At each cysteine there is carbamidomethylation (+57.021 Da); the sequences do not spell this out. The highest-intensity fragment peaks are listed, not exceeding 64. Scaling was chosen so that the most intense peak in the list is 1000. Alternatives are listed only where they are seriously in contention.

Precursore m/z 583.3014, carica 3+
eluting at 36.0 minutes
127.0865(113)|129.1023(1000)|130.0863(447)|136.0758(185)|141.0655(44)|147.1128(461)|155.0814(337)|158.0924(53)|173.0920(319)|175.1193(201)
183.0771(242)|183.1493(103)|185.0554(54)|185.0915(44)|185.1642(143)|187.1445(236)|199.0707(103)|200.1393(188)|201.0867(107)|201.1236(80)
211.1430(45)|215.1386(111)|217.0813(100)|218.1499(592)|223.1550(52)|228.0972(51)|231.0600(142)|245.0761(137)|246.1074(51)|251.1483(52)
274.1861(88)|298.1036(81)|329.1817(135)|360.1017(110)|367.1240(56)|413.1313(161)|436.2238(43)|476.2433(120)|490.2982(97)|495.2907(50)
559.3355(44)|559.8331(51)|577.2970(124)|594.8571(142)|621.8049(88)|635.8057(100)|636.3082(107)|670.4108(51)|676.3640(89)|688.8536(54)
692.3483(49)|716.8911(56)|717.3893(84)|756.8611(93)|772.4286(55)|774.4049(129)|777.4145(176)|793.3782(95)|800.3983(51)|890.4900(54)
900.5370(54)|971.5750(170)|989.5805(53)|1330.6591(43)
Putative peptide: EADDEAKYRPLIEAK
Reliability: high
Modified residues: none | Calculated monoisotopic mass: 1746.8788 Da | Error: +2.0 ppm | Matched intensity: 66% | Species: Dreissena polymorpha | Stretches of unproven order: E1-A2, D4-E5, Y8-R9, P10-E13
Labelled peaks:
y1-H2O 129.1023
y1-NH3 130.0863
immonium Y 136.0758
y1 147.1128
a2 173.0920
b2-H2O 183.0771
internal PL-CO 183.1493
y2-H2O 200.1393
b2 201.0867
y2-NH3 201.1236
internal PL 211.1430
internal DE-CO 217.0813
y2 218.1499
internal DD 231.0600
internal DE 245.0761
b3-H2O 298.1036
y3-H2O 329.1817
internal DDE 360.1017
b4-H2O 413.1313
y8²⁺ 495.2907
y9²⁺ 559.3355
y9²⁺ isotope 559.8331
prec-H2O³⁺ 577.2970
y10²⁺ 594.8571
b11-H2O²⁺ 635.8057
b11-H2O²⁺ isotope 636.3082
y6 670.4108
b12-H2O²⁺ 692.3483
y12²⁺ 716.8911
y12²⁺ isotope 717.3893
b13-H2O²⁺ 756.8611
y13²⁺ 774.4049
y8 989.5805

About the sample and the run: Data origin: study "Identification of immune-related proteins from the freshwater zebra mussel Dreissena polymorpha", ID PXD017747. Sampled organism(s): Dreissena polymorpha. Digestion: trypsin. The instrument used was Q Exactive HF.